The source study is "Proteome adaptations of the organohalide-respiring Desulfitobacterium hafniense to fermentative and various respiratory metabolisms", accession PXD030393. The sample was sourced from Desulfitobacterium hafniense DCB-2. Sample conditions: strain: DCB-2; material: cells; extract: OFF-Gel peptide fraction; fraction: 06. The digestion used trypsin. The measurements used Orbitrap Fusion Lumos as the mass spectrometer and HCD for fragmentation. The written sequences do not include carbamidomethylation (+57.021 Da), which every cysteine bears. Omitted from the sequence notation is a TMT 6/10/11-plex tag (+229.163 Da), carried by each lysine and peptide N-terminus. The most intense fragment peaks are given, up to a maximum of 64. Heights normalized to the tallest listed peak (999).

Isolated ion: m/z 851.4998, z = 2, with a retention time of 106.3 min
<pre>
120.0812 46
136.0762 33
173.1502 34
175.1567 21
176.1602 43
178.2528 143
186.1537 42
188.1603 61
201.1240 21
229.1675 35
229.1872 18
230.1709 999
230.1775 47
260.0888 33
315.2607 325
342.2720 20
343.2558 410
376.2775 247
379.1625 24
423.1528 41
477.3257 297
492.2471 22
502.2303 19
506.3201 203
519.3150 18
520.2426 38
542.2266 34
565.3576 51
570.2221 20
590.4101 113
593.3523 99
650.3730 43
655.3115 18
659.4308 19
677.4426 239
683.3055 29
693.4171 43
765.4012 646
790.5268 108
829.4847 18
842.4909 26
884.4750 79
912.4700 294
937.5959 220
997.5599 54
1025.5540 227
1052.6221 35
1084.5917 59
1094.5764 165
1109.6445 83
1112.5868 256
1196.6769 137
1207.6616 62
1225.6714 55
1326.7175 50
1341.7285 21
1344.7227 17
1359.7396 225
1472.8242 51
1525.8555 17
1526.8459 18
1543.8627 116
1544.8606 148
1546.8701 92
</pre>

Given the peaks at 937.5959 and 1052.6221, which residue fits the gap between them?
Subtraction gives 115.0262, which matches the residue mass of aspartate (D) (115.0269).

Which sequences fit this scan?
IYSGDFLSITK 0.99

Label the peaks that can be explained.
230.1709 = whole tag, 765.4012 = b5, 343.2558 = b1, 315.2607 = a1, 477.3257 = y2, 912.4700 = b6, 1112.5868 = b8, 376.2775 = y1, 677.4426 = y4, 1025.5540 = b7, 1359.7396 = y10, 937.5959 = y6, 506.3201 = b2, 1094.5764 = b8-H2O, 1196.6769 = y9, 590.4101 = y3, 790.5268 = y5, 593.3523 = b3, 1109.6445 = y8, 884.4750 = a6, 1207.6616 = b9-H2O, 1084.5917 = a8, 1225.6714 = b9, 997.5599 = a7, 565.3576 = a3, 1326.7175 = b10, 120.0812 = imm(F), 650.3730 = b4, 423.1528 = int(YSGD), 1052.6221 = y7, 136.0762 = imm(Y), 260.0888 = int(SGD), 842.4909 = prec-H2O 2+, 201.1240 = int(LS), 1341.7285 = y10-H2O, 659.4308 = y4-H2O

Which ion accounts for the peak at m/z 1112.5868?
m/z 1112.5868 is identified as b8, representing the first 8 residues (IYSGDFLS), charge 1+.

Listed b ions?
b1, b2, b3, b4, b5, b6, b7, b8, b9 and b10.

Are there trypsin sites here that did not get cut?
No site was missed.

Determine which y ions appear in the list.
y1, y2, y3, y4, y5, y6, y7, y8, y9 and y10.